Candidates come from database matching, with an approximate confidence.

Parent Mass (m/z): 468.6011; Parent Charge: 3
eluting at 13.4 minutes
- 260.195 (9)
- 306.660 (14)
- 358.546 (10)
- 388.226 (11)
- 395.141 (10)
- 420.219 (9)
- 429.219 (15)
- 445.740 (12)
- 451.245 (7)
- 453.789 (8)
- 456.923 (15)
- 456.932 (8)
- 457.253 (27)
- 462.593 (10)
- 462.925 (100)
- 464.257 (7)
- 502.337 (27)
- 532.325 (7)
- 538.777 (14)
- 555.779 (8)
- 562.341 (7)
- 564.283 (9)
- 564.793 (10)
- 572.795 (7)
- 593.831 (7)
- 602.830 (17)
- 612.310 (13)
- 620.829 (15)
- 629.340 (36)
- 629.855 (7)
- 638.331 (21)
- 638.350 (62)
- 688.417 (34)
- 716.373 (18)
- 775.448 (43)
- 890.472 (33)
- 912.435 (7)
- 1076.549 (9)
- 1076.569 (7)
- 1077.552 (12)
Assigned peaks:
* 260.195 = y(2)
* 502.337 = y(4)
* 688.417 = y(5)
* 775.448 = y(6)
* 388.226 = y(6)++
* 890.472 = y(7)
* 445.740 = y(7)++
* 1076.549 = y(8)
* 538.777 = y(8)++
* 602.830 = y(9)++
* 638.350 = y(10)++
* 629.340 = b(5)
* 716.373 = b(6)
* 572.795 = b(9)++
* 593.831 = y(9)-H2O++
* 612.310 = b(5)-NH3
* 306.660 = b(5)-NH3++
* 564.283 = b(9)-NH3++
* 620.829 = b(10)-NH3++
* 462.593 = precursor-H2O+++
* 462.925 = precursor-NH3+++
* 1077.552 = y(8) iso1
First choice: KAKWDSWNKLK - almost certain
Monoisotopic mass: 1402.7721 Da | Backbone bonds with an ion: 8 of 10 | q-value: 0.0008 | Source protein: Acyl-CoA-binding protein (Dbi, P31786) | Position in protein: 53-63 | Taxon: Mus musculus | Precursor neutral mass: 1402.781 Da | Residues the ladder does not order: N8-K9, L10-K11

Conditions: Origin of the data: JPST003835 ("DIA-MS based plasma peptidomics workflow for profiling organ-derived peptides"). Sample organism: Mus musculus. The sample: material: liver; extract: endogenous peptide extract. A protease was not used on the sample before the peptides were measured. Acquired on timsTOF HT.